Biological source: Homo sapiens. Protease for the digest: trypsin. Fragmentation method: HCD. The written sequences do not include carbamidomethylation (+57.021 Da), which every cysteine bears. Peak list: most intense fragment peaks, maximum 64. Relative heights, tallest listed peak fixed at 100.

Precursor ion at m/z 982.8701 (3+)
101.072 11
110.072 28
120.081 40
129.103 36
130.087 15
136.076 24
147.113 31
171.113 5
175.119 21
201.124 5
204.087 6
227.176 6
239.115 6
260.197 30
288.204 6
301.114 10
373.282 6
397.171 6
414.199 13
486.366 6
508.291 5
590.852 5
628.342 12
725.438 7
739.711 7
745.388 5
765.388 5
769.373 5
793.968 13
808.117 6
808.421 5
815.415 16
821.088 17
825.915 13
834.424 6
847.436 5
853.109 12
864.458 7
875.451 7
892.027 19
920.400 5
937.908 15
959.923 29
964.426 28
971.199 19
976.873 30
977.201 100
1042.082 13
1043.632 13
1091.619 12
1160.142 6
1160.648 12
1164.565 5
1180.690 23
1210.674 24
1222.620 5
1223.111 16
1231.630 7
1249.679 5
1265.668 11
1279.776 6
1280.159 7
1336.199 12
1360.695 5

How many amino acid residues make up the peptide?
27 residues in total.

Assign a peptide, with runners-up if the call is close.
QGDLITHVNGEPVHGLVHTEVVELILK (99%)

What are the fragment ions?
101.072 a1
110.072 imm. H
129.103 y1-H2O
130.087 y1-NH3
147.113 y1
171.113 int. GL
227.176 int. LI
239.115 int. TH
260.197 y2
301.114 b3
373.282 y3
397.171 b4-NH3
414.199 b4
486.366 y4
590.852 y10++
725.438 y13++
765.388 b7
769.373 b15-NH3++
793.968 y14++
825.915 b16-NH3++
834.424 b16++
847.436 b8-NH3
864.458 b8
875.451 b17-NH3++
892.027 y16++
976.873 precursor-H2O+++
977.201 precursor-NH3+++
1042.082 y19++
1043.632 y9
1091.619 y20++
1160.142 y21++
1160.648 y21++ isotope
1164.565 b11
1180.690 y10
1210.674 y22++
1222.620 b23-NH3++
1279.776 y11
1360.695 b13

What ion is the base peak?
That peak, m/z 977.201, is precursor-NH3+++: the whole peptide after loss of ammonia.

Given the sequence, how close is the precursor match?
Expected m/z 982.8731; deviation -3.0 ppm.